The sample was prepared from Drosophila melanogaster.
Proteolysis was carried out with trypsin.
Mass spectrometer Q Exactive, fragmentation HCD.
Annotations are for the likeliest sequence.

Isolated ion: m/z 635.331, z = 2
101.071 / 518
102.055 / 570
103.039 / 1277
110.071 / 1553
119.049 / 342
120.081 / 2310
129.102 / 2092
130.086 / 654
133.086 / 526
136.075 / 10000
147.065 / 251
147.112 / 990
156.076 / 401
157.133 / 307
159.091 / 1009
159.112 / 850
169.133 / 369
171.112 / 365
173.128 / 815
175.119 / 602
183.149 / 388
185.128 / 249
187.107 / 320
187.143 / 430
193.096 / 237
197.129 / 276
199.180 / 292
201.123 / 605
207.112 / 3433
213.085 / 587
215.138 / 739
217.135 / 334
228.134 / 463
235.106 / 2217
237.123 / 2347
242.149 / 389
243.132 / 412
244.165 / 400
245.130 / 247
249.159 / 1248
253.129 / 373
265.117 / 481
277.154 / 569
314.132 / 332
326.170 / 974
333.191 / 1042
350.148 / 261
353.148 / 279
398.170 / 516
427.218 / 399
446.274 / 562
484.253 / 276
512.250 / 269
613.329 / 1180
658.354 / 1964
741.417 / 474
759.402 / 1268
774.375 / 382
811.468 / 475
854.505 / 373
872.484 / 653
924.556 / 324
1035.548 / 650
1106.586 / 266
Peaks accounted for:
147.112	y1
333.191	y2
446.274	y3
658.354	y5
759.402	y6
872.484	y7
1035.548	y8
1106.586	y9
235.106	b2
398.170	b3
129.102	y1-18
130.086	y1-17
207.112	a2
187.143	internal-LT-28
197.129	internal-LT-18
213.085	internal-PD
215.138	internal-LT
249.159	internal-YL-28
277.154	internal-YL
314.132	internal-TPD
326.170	internal-PDL
427.218	internal-LTPD
512.250	internal-PDLW
136.075	imm Y
159.091	imm W
Match: YAYLTPDLWK
Estimated probability: 99%
Modifications: none; Elemental formula: C63H88N12O16; Explained intensity: 59%; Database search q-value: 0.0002; Source protein: Small ribosomal subunit protein uS5 (RpS2, P31009); Species: Drosophila melanogaster; Order not shown by the fragments: P6-D7